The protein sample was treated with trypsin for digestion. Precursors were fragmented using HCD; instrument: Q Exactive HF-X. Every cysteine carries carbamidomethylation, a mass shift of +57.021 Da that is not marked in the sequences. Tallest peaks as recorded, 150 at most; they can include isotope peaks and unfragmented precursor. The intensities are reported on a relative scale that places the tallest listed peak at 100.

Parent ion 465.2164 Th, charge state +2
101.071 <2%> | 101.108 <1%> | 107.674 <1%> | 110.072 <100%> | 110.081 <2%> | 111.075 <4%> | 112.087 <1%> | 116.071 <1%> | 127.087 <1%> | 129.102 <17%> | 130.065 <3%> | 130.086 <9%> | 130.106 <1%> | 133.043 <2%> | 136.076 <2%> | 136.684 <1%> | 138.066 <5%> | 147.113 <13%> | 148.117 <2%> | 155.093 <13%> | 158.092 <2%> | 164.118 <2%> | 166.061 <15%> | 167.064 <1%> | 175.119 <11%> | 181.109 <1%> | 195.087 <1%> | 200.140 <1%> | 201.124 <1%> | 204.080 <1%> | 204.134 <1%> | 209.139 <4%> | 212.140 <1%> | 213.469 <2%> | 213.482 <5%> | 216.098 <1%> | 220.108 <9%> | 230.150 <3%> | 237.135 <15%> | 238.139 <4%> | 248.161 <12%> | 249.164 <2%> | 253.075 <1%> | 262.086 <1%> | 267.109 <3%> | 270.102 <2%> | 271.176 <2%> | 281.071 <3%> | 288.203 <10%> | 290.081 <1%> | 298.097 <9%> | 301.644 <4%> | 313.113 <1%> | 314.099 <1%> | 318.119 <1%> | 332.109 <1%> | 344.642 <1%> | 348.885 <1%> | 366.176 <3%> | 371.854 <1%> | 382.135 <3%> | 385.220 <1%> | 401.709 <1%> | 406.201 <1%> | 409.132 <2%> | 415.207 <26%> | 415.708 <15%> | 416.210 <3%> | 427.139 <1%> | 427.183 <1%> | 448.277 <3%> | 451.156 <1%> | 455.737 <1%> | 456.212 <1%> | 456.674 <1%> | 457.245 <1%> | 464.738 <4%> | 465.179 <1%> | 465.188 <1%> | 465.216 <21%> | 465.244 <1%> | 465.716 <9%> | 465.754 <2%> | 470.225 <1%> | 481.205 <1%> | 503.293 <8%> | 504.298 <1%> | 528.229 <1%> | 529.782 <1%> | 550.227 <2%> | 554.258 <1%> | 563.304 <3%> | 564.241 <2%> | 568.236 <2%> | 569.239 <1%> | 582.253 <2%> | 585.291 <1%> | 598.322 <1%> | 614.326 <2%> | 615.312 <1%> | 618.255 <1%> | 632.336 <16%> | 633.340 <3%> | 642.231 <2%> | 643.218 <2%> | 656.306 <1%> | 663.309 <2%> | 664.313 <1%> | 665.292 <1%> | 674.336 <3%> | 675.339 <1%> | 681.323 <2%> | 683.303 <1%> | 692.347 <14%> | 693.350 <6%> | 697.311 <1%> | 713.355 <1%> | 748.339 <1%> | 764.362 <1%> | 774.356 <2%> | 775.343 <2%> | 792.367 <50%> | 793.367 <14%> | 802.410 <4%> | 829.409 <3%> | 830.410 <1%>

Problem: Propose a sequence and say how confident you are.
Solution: {"HCETNLR": "99%"}

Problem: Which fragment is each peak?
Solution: 110.072: imm(H), 111.075: imm(H) isotope, 112.087: imm(R-NH3), 133.043: imm(C(cam)), 158.092: y(1)-NH3, 175.119: y(1), 216.098: internal TN, 262.086: internal CE-CO, 270.102: a(2), 271.176: y(2)-NH3, 288.203: y(2), 290.081: internal CE, 298.097: b(2), 385.220: y(3)-NH3, 409.132: b(3)-H2O, 427.139: b(3), 456.212: parent-H2O^2, 465.216: parent^2, 465.716: parent^2 isotope, 503.293: y(4), 504.298: y(4) isotope, 614.326: y(5)-H2O, 615.312: y(5)-NH3, 632.336: y(5), 633.340: y(5) isotope, 642.231: b(5), 774.356: y(6)-H2O, 775.343: y(6)-NH3, 792.367: y(6), 793.367: y(6) isotope

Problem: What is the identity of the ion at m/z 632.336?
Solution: mz=632.336; ion=y(5); description=the last 5 residues (ETNLR), charge 1+

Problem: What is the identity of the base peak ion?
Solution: The ion imm(H) gives the peak at m/z 110.072; it corresponds to the immonium ion of histidine.

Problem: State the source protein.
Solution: Coagulation factor VII (XELAEV_18015590mg, A0A974DIP7), residues 142 to 148 (shared; other genes: 1).

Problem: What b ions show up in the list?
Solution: b2, b3 and b5.